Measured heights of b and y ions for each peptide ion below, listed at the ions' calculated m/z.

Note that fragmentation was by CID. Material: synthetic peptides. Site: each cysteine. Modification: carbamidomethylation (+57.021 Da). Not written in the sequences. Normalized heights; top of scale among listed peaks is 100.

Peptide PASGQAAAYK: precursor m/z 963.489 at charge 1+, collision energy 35
313.151 4 b4
381.213 3 y3
441.209 36 b5
452.250 14 y4
512.246 23 b6
523.287 23 y5
583.283 41 b7
651.346 4 y6
654.321 65 b8
708.367 17 y7
795.400 52 y8
817.384 100 b9
866.437 16 y9

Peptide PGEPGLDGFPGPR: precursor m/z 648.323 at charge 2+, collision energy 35
272.172 2 y2
284.124 32 b3
329.193 2 y3
381.177 2 b4
426.246 27 y4
438.198 2 b5
506.764 60 y10^2+
551.282 10 b6
571.285 4 y11^2+
573.314 8 y5
599.796 1 y12^2+
630.336 56 y6
666.309 23 b7
723.331 2 b8
745.363 22 y7
858.447 5 y8
870.399 10 b9
915.468 7 y9
1012.521 100 y10
1024.473 2 b11
1141.564 2 y11
1198.585 4 y12

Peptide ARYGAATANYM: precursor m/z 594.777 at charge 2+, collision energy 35
228.146 3 b2
295.656 1 b6^2+
313.122 17 y2
346.180 1 b7^2+
381.698 1 b8^2+
391.209 2 b3
427.165 7 y3
438.720 8 b9^2+
448.230 2 b4
498.202 9 y4
519.267 7 b5
520.251 100 b10^2+
559.258 2 y10^2+
590.305 2 b6
670.286 3 y6
691.352 14 b7
762.389 16 b8
876.432 31 b9
961.408 4 y9
1039.496 12 b10

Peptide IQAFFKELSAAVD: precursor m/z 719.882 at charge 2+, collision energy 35
233.113 6 y2
242.150 5 b2
304.150 3 y3
313.187 5 b3
375.187 3 y4
416.724 1 y8^2+
432.734 2 b7^2+
460.255 6 b4
462.219 5 y5
489.276 2 b8^2+
490.258 2 y9^2+
532.792 3 b9^2+
563.793 1 y10^2+
568.311 11 b10^2+
575.304 3 y6
599.311 2 y11^2+
603.830 85 b11^2+
607.324 16 b5
653.364 100 b12^2+
663.340 11 y12^2+
704.346 5 y7
735.419 5 b6
832.441 6 y8
864.461 4 b7
977.545 19 b8
979.509 9 y9
1064.578 13 b9
1126.578 5 y10
1135.615 14 b10
1197.615 14 y11
1206.652 24 b11

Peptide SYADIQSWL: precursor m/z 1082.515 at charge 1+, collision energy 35
318.181 4 y2
437.167 12 b4
533.272 23 y4
550.251 27 b5
646.356 5 y5
678.309 27 b6
761.383 4 y6
765.341 46 b7
832.420 4 y7
951.421 100 b8

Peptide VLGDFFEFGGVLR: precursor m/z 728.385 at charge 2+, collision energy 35
213.160 3 b2
288.203 14 y2
385.208 9 b4
387.271 6 y3
444.293 17 y4
501.314 54 y5
532.277 20 b5
536.285 6 y9^2+
593.798 23 y10^2+
622.309 17 y11^2+
648.383 74 y6
679.345 60 b6
777.425 71 y7
808.388 26 b7
924.494 100 y8
955.456 23 b8
1012.477 11 b9
1069.499 6 b10
1071.562 46 y9
1168.567 17 b11
1186.589 11 y10
1243.611 94 y11
1281.651 11 b12

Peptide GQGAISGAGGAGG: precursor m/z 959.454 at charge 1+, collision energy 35
314.146 4 b4
446.199 5 y7
514.262 10 b6
533.231 45 y8
571.283 5 b7
642.321 42 b8
646.315 25 y9
699.342 12 b9
717.353 3 y10
756.363 26 b10
774.374 37 y11
827.401 100 b11
884.422 23 b12